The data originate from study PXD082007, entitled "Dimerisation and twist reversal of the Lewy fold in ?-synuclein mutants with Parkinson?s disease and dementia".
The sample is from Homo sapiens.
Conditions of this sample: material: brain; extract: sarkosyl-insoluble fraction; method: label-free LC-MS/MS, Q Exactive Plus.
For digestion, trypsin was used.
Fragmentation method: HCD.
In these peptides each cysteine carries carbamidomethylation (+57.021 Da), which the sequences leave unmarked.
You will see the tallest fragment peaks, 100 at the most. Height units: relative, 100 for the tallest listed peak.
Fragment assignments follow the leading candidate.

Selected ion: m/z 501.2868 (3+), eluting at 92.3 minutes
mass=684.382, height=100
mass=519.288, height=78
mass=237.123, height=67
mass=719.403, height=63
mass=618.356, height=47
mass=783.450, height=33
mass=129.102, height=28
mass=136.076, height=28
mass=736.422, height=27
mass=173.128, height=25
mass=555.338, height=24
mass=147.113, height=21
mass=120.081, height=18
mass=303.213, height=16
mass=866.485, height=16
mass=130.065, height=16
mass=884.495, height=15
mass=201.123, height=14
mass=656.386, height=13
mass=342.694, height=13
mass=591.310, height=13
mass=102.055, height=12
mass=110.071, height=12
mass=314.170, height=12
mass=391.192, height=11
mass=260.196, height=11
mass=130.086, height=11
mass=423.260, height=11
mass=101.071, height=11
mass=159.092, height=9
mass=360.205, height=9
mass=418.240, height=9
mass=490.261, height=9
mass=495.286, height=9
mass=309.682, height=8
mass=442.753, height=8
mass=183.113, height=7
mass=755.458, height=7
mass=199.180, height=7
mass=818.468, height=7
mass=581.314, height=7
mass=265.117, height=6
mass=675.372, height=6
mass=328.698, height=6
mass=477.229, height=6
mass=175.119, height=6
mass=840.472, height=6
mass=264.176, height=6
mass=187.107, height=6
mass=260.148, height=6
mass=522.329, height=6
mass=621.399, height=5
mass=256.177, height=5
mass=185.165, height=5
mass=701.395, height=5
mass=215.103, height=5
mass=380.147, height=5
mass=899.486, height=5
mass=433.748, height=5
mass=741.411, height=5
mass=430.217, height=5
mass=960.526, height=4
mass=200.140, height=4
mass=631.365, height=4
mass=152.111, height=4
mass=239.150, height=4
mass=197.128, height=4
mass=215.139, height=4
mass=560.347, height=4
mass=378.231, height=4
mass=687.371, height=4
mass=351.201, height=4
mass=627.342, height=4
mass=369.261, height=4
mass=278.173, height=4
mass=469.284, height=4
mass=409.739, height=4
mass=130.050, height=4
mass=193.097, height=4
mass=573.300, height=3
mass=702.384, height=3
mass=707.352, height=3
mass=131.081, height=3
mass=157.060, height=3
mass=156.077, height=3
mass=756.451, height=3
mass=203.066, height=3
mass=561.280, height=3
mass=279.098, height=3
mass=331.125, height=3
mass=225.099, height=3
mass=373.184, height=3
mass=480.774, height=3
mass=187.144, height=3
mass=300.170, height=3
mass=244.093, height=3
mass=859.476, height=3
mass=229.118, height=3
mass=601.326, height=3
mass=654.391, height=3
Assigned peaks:
- 147.113: y_1
- 303.213: y_2
- 152.111: y_2^2
- 418.240: y_3
- 519.288: y_4
- 260.148: y_4^2
- 618.356: y_5
- 309.682: y_5^2
- 719.403: y_6
- 360.205: y_6^2
- 818.468: y_7
- 409.739: y_7^2
- 256.177: b_2
- 369.261: b_3
- 555.338: b_4
- 278.173: b_4^2
- 684.382: b_5
- 342.694: b_5^2
- 783.450: b_6
- 884.495: b_7
- 442.753: b_7^2
- 129.102: y_1-H2O
- 130.086: y_1-NH3
- 601.326: y_5-NH3
- 701.395: y_6-H2O
- 702.384: y_6-NH3
- 351.201: y_6-H2O^2
- 239.150: b_2-NH3
- 120.081: b_2-NH3^2
- 866.485: b_7-H2O
- 433.748: b_7-H2O^2
- 656.386: a_5
- 755.458: a_6
- 495.286: precursor-H2O^3
- 173.128: internal VT-CO
- 183.113: internal VT-H2O
- 201.123: internal VT
- 229.118: internal EV
- 300.170: internal LW
- 373.184: internal TDR
- 102.055: imm(E)
- 159.092: imm(W)
Plausible peptides:
- VRLWEVTVTDRK | 0.99
Monoisotopic mass: 1500.8413 Da; Precursor error: -1.8 ppm; Matched intensity: 61%; Bonds covered: 10 of 11; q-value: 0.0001; Protein match: NF-kappa-B inhibitor-interacting Ras-like protein 1 (NKIRAS1, Q9NYS0); Location: 144-155; Organism: Homo sapiens; Neutral mass: 1500.839 Da